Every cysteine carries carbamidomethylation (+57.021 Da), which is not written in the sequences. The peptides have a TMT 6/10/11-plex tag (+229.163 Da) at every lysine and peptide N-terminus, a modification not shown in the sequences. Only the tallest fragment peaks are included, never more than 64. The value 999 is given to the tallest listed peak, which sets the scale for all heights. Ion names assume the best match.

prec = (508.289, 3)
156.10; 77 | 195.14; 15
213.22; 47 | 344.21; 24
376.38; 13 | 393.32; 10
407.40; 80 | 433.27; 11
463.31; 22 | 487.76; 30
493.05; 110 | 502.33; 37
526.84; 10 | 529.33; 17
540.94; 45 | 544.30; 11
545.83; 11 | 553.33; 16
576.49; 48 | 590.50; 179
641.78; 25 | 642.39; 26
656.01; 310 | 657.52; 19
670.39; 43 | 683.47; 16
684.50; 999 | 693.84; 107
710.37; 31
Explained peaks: 156.10 is y1 | 213.22 is y2 | 344.21 is y3 | 407.40 is b5++ | 540.94 is b8++ | 590.50 is b9++ | 656.01 is b10++ | 684.50 is b11++ | 710.37 is y7
Putative peptide: AWGIRPVAVMGH
Posterior probability: 99%
Mods: only the fixed ones
Formula: C67[13C]4H112N19[15N]O15S
Intensity explained: 75%
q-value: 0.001
Protein's organism: Paratrimastix pyriformis
Cleavage: one end was not made by the enzyme

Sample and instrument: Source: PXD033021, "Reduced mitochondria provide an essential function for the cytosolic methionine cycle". Organism of origin: Paratrimastix pyriformis. Recorded for this sample: material: cells; tmt channels: differential centrifugation subcellular fractions (LOPIT). Enzyme used for proteolysis: trypsin. Instrument = Orbitrap Fusion; fragmentation = CID. Low-resolution MS/MS; allow 0.5 m/z on fragment masses.